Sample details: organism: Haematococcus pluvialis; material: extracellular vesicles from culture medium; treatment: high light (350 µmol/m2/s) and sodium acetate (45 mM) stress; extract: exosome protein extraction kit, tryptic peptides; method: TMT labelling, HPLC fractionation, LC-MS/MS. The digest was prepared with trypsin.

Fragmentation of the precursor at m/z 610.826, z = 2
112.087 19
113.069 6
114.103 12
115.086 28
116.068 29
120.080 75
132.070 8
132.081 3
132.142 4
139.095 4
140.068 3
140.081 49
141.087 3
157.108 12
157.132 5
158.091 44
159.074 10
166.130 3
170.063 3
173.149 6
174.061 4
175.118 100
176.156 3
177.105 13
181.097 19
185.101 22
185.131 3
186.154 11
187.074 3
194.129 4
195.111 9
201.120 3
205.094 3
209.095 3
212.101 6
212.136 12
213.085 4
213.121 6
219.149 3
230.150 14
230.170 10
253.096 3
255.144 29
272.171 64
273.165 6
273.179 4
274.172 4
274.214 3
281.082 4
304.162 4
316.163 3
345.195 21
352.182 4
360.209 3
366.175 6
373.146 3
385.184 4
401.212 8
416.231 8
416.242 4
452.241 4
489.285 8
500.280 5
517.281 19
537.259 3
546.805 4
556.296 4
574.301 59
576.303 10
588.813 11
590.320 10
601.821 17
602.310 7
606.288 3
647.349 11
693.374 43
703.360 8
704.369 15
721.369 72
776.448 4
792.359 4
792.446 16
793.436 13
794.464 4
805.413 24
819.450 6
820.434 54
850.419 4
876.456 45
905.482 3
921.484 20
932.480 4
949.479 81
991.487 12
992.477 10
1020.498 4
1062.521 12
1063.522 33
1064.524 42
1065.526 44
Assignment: (tmt)-DATGFVEPR
Est. probability: 99%
Molecular formula: C51[13C]4H86N13[15N]O17; Monoisotopic mass: 1219.6400 Da; Share of listed intensity explained: 60%; Backbone bonds with an ion: 8 of 8
Identified fragments:
ion	m/z
immonium R-NH3	112.087
immonium F	120.080
y1-H2O	157.108
y1-NH3	158.091
internal-TG	159.074
y1	175.118
cleaved tag	230.170
y2-NH3	255.144
y2	272.171
internal-GFV	304.162
b1	345.195
y3	401.212
b2	416.231
a3	489.285
y4	500.280
b3	517.281
b4-H2O	556.296
b4	574.301
prec-H2O²⁺	601.821
prec-NH3²⁺	602.310
y5	647.349
a5	693.374
b5-H2O	703.360
y6	704.369
b5	721.369
a6	792.446
y7	805.413
b6	820.434
y8	876.456
a7	921.484
b7	949.479